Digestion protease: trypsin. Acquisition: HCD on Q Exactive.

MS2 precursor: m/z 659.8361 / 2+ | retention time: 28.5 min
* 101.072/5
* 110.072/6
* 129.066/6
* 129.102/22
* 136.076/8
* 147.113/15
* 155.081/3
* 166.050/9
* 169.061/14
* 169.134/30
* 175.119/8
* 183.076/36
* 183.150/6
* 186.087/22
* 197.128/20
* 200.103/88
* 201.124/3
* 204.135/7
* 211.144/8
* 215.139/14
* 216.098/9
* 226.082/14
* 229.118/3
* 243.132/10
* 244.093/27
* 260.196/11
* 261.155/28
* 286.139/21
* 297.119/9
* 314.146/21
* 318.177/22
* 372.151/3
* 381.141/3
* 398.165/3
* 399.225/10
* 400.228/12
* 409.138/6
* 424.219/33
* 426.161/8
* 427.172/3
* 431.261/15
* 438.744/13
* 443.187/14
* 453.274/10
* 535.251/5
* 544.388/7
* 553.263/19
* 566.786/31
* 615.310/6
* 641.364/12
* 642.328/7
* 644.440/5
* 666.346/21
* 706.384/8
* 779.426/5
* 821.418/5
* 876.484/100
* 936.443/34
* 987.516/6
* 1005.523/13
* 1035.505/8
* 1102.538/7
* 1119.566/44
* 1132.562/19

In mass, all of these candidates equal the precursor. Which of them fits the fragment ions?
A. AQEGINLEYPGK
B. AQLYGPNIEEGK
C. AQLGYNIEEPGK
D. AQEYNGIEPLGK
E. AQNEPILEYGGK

E.

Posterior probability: 99%
Interpreted peaks: 147.113 y1 | 204.135 y2 | 261.155 y3 | 424.219 y4 | 553.263 y5 | 666.346 y6 | 779.426 y7 | 876.484 y8 | 438.744 y8++ | 1005.523 y9 | 1119.566 y10 | 200.103 b2 | 314.146 b3 | 443.187 b4 | 129.102 y1-H2O | 535.251 y5-H2O | 987.516 y9-H2O | 1102.538 y10-NH3 | 615.310 y11-H2O++ | 183.076 b2-NH3 | 297.119 b3-NH3 | 426.161 b4-NH3 | 183.150 int(PI-CO) | 211.144 int(PI) | 215.139 int(LE-CO) | 216.098 int(NE-CO) | 226.082 int(NE-H2O) | 243.132 int(LE) | 244.093 int(NE) | 372.151 int(QNE) | 453.274 int(EPIL) | 101.072 imm(Q) | 136.076 imm(Y)